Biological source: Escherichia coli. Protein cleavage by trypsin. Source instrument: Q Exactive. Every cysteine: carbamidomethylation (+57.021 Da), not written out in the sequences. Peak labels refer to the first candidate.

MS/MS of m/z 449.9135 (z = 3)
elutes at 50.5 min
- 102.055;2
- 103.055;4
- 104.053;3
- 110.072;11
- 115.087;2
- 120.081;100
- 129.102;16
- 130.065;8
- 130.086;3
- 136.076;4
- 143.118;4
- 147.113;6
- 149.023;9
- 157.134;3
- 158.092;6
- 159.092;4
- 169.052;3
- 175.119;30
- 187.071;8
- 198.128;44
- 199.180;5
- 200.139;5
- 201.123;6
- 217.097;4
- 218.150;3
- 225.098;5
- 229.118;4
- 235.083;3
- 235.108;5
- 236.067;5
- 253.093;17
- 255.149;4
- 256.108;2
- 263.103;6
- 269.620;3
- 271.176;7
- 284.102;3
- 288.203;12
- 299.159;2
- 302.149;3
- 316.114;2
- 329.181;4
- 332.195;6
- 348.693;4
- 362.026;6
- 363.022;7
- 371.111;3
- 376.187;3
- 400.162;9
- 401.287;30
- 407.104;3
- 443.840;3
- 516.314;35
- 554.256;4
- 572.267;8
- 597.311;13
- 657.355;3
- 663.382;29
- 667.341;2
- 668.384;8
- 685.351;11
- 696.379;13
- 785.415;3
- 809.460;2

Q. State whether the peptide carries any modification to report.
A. Negative.

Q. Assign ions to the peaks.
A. 175.12: y1 +R; 288.20: y2 +L; 401.29: y3 +L; 516.31: y4 +D; 663.38: y5 +F; 332.20: y5(2+); 200.14: b2 +AK; 572.27: b6; 685.35: b7 +L; 158.09: y1-NH3; 271.18: y2-NH3; 120.08: b3-H2O(2+); 554.26: b6-H2O; 667.34: b7-H2O; 657.36: a7; 187.07: int. GE; 201.12: int. DL-CO; 229.12: int. DL; 235.11: int. FD-CO; 263.10: int. FD; 316.11: int. GEE; 376.19: int. LFD; 102.06: E immonium

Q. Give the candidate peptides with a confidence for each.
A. AKGEEGLFDLLR - 99%

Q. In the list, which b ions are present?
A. b2, b6 and b7.

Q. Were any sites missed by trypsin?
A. Number missed: 1, directly after K2.

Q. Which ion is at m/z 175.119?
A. The ion y1 gives the peak at m/z 175.119; it corresponds to the last residue (R), charge 1+.